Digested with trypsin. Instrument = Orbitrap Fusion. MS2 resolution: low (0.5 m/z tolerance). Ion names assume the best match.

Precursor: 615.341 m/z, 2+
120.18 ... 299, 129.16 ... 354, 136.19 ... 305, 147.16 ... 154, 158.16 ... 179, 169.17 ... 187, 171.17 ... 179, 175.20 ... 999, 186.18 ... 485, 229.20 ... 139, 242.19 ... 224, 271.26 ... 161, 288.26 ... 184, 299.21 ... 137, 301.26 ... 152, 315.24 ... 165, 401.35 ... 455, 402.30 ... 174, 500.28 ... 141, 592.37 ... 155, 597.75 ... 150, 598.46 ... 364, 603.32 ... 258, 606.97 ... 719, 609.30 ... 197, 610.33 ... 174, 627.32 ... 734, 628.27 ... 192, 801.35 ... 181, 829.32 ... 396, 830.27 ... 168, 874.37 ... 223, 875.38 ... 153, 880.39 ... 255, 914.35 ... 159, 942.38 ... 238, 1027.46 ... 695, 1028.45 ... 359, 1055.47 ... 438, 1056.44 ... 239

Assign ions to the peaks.
175.20 [y1 +R], 288.26 [y2 +L], 401.35 [y3 +L], 627.32 [y5 +PE], 186.18 [b2 +GQ], 603.32 [b5 +FNR], 829.32 [b7 +PE], 942.38 [b8 +L], 1055.47 [b9 +L], 271.26 [y2-NH3], 609.30 [y5-H2O], 169.17 [b2-NH3], 315.24 [b3-H2O], 158.16 [a2 or y1-NH3], 120.18 [immonium F], 402.30 [y3 isotope], 628.27 [y5 isotope], 830.27 [b7 isotope], 1056.44 [b9 isotope]

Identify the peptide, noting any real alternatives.
GQFNRPELLR
Probability: 0.99

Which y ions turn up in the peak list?
y1, y2, y3 and y5.

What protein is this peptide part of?
Eukaryotic initiation factor 4B (eIF4B, Q7PLL3, Drosophila melanogaster), residues 405 to 414.

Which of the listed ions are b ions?
b2, b5, b7, b8 and b9.

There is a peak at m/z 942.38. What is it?
m/z 942.38 is assigned as b8, that is, the first 8 residues (GQFNRPEL), charge 1+.